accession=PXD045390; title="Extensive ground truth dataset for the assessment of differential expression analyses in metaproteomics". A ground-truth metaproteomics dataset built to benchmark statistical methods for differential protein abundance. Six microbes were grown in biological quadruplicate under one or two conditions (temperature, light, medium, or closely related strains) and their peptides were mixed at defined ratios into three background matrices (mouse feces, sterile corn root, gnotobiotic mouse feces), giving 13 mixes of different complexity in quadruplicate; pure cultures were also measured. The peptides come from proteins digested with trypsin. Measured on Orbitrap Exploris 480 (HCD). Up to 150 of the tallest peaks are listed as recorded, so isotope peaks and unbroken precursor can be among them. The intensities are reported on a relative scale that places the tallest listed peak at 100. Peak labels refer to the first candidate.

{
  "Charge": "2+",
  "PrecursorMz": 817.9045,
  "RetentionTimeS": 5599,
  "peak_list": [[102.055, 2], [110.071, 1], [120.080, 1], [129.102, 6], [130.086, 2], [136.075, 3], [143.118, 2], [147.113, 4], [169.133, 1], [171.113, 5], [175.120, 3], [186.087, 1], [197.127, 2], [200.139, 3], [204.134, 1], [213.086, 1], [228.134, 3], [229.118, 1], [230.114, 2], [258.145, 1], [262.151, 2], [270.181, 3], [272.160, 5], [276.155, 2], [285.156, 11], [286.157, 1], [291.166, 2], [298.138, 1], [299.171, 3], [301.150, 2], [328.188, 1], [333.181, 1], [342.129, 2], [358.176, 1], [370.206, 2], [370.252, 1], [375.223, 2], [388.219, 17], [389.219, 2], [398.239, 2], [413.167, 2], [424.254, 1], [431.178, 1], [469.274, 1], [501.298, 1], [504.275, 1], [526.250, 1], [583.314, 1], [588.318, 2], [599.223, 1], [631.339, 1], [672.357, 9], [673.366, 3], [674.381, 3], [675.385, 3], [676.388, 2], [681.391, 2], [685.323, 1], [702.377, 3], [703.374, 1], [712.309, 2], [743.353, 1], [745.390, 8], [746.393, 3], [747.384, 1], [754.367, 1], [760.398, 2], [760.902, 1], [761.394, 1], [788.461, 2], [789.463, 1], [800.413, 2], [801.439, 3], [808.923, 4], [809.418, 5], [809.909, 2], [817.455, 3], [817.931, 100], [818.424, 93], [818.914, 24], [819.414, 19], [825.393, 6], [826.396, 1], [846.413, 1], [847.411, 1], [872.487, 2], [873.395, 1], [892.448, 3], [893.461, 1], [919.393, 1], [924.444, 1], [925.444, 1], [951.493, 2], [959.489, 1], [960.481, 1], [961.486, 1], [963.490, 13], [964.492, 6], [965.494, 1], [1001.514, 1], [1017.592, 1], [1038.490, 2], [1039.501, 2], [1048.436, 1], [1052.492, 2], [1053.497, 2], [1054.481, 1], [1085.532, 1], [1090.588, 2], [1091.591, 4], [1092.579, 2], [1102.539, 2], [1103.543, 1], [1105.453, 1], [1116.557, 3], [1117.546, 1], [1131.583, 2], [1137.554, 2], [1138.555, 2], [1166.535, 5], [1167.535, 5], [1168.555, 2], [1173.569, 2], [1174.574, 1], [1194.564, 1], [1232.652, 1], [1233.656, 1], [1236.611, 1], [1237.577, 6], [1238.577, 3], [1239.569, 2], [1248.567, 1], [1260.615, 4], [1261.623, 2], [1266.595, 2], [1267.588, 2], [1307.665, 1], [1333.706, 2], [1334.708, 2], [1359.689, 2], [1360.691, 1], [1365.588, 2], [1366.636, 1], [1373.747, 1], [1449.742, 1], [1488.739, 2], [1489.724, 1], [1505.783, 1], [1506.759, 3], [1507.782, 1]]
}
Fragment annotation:
388.219	y_4
285.156	b_3
745.390	y_7
1237.577	y_11
129.102	y_1-18
1166.535	y_10
171.113	b_2
1167.535	y_10 13C
147.113	y_1
746.393	y_7 13C
1238.577	y_11 13C
299.171	int. ANL
892.448	y_8
389.219	y_4 13C
1052.492	y_9
143.118	a_2
398.239	b_4
370.206	y_4-18
1102.539	y_10-64
1173.569	y_11-64
1053.497	y_9 13C
130.086	y_1-17
291.166	y_3
681.391	y_7-64
1103.543	y_10-64 13C
120.080	F immonium
469.274	b_5
204.134	y_2
501.298	y_5
1174.574	y_11-64 13C
286.157	b_3 13C
743.353	b_7
583.314	b_6
873.395	b_8-17
Peptide call: VANLANC(cam)FPM(ox)IPSGK, 0.99
Precursor error: -0.7 ppm
Matched intensity: 20%
Measured neutral mass: 1633.794 Da